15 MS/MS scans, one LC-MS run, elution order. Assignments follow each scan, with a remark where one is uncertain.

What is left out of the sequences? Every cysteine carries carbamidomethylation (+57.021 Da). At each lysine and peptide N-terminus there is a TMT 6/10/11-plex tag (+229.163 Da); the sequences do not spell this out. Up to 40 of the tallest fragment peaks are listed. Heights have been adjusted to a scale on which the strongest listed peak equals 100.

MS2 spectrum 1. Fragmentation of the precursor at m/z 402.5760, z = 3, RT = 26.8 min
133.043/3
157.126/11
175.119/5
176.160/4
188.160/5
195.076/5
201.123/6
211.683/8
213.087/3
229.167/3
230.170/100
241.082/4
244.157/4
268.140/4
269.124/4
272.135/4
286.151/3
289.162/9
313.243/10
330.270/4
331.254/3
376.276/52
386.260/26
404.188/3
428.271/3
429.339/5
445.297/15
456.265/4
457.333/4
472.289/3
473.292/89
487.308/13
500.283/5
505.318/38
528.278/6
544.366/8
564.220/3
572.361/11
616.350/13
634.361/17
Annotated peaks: no assignments
Peptide: no peptide assigned

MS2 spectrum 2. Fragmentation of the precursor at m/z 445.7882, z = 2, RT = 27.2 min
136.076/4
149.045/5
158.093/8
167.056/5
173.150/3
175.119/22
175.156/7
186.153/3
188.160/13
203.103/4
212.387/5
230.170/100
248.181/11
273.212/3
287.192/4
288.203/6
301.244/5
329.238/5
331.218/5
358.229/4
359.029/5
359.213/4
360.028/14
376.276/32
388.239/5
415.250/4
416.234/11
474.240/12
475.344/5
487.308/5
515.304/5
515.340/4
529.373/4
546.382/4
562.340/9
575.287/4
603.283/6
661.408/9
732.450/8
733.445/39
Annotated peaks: no assignments
Peptide: unassigned

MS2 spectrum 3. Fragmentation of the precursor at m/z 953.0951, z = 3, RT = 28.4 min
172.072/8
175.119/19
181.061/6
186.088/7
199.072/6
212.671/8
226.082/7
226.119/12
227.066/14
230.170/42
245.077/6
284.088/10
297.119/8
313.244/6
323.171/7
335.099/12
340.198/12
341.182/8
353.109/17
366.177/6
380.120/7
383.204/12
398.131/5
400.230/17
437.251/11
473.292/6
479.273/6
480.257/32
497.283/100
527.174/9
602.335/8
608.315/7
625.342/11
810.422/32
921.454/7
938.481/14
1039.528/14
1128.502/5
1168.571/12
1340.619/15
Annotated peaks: no assignments
Peptide: no peptide assigned

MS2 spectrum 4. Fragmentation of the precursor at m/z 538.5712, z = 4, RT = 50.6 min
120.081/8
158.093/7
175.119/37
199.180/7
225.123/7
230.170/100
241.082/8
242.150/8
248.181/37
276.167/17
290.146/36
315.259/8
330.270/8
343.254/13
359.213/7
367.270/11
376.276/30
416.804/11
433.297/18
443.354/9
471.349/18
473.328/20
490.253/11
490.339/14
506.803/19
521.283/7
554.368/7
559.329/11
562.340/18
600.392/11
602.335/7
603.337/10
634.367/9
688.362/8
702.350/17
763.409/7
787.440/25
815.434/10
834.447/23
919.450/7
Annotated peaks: no assignments
Peptide: no peptide assigned

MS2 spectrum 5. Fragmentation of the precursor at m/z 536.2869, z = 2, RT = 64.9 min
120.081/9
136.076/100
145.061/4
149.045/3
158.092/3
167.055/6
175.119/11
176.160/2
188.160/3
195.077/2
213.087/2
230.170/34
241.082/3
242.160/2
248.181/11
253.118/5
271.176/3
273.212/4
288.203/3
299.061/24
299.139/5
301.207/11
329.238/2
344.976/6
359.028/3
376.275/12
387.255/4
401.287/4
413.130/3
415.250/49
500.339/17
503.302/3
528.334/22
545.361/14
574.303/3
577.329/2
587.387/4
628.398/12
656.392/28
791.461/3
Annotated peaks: y2 (253.118), b1 (301.207), b2 (415.250), b3 (528.334), b4 (656.392), a1 (273.212), a2 (387.255), a3 (500.339), a4 (628.398), immonium Y (136.076), whole tag (230.170)
Peptide: ANLQYYA
Match probability: 45%

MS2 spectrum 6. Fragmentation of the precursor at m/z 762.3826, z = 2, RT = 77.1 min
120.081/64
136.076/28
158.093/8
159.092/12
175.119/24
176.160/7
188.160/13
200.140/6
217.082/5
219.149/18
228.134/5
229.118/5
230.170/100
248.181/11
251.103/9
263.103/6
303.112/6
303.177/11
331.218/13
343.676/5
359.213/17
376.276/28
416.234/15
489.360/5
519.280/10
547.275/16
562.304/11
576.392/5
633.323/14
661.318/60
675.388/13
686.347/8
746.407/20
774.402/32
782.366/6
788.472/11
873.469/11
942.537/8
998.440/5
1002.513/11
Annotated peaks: no assignments
Peptide: no reliable match

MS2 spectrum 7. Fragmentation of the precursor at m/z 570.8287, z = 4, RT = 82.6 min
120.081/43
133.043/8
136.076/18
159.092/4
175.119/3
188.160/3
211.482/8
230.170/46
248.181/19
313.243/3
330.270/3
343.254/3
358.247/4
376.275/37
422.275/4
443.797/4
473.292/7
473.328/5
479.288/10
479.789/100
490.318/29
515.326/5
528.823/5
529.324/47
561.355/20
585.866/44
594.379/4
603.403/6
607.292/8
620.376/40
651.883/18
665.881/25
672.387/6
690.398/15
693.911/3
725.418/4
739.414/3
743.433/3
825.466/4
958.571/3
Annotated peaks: y1 (376.275), y2 (490.318), y3 (561.355), y4 (690.398), b2++ (358.247), b3++ (422.275), b4 (958.571), b4++ (479.789), b5++ (529.324), b6++ (585.866), b7++ (665.881), b8++ (739.414), y2-NH3 (473.292), y4-H2O (672.387), immonium F (120.081), immonium C(cam) (133.043), whole tag (230.170)
Peptide: KQQDVLCFLEANK
Match probability: 99%
Formula: C93[13C]12H173N22[15N]3O28S | Calculated mass: 2279.2916 Da | Protein match: Adapter Sh3bgrl (Sh3bgrl, Q9JJU8) | Residues: 19-31 | Protein's organism: Mus musculus

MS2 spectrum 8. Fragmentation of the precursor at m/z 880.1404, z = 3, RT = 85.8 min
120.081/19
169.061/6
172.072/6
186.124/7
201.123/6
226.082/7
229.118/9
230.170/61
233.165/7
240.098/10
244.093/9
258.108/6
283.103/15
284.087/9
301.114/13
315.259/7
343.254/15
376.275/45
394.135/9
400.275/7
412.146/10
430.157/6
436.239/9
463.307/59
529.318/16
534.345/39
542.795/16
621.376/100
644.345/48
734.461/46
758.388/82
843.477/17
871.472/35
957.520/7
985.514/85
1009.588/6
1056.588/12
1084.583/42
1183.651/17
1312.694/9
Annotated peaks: no assignments
Peptide: none found

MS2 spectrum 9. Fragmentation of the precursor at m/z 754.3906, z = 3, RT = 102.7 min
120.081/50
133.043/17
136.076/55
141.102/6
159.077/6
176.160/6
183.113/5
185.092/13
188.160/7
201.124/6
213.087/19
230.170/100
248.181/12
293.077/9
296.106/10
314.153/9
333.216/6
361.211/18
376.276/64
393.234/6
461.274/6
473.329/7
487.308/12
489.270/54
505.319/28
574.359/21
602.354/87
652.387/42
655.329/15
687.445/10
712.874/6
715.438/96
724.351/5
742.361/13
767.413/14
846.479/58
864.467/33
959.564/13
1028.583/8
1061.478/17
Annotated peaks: no assignments
Peptide: no confident match

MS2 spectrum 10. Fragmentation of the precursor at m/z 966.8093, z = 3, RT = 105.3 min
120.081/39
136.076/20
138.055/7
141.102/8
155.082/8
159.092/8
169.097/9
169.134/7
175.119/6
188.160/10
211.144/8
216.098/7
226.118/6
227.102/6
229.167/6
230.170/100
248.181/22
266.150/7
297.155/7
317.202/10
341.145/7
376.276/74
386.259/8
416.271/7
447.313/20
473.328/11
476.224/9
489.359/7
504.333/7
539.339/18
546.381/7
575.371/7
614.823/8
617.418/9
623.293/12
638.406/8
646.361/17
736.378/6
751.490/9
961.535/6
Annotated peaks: no assignments
Peptide: unassigned

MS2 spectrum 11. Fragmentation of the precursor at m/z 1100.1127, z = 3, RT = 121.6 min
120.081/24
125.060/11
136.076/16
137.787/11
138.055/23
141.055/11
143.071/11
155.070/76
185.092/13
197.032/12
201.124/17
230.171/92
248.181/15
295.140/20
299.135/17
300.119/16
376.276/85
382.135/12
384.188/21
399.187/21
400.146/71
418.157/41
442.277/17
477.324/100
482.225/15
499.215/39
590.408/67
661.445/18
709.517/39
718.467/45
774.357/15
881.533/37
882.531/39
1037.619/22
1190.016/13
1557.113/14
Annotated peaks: no assignments
Peptide: not identified

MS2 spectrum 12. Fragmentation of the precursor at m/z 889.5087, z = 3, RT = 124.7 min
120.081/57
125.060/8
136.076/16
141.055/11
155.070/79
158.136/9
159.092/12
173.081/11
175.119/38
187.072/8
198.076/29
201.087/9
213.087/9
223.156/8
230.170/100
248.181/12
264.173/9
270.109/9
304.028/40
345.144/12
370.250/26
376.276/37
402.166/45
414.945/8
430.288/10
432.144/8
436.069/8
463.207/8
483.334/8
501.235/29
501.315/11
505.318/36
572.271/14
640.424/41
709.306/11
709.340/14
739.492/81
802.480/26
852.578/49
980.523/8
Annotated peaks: no assignments
Peptide: none found

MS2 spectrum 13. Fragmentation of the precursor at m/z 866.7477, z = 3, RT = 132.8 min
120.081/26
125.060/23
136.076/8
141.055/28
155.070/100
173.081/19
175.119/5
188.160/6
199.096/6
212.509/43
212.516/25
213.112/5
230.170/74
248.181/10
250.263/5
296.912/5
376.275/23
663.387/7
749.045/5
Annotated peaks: no assignments
Peptide: no reliable match

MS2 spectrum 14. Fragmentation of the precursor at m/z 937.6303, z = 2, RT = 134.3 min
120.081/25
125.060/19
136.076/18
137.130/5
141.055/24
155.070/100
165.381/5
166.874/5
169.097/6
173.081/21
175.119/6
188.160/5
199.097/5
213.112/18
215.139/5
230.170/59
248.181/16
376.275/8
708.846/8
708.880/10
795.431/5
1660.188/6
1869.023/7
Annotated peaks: no assignments
Peptide: no peptide assigned

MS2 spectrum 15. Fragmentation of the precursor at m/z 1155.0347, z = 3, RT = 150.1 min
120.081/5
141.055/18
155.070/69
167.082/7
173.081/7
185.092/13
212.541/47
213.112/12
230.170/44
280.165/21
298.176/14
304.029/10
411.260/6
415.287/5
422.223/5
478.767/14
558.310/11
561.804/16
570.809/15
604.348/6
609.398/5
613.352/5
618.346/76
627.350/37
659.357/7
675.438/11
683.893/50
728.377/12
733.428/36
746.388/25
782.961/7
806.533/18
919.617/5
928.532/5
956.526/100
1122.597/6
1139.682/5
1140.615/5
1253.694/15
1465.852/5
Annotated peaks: y5 (806.533), y6 (919.617), b3 (558.310), b4 (659.357), b5 (746.388), b7 (956.526), b9 (1140.615), b10 (1253.694), b12 (1465.852), b5-H2O (728.377), b9-H2O (1122.597), a7 (928.532), internal SPL-H2O (280.165), internal SPL (298.176), internal LPSL (411.260), internal PSLLVV (609.398), internal FLGK (675.438), immonium F (120.081), whole tag (230.170)
Peptide: DNVTSPLPSLLVVIAAIFIGFFLGKFIL
Match probability: 90%
Formula: C165[13C]8H274N32[15N]2O39 | Calculated mass: 3462.0712 Da | Protein match: Vesicle-associated membrane protein-associated protein A (Vapa, Q9WV55) | Residues: 222-249 | Protein's organism: Mus musculus

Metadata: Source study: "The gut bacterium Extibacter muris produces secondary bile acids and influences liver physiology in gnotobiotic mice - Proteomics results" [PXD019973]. The specimen is from Mus musculus. Mice were colonized from birth with the minimal microbiota Oligo-MM with or without Extibacter muris and fed a low-fat or high-fat diet for eight weeks. Liver proteomes were measured by TMT-labelled untargeted proteomics to assess the effect of E. muris colonization. Recorded for this sample: material: liver. Peptides were produced with trypsin as the protease. Spectra from Q Exactive HF.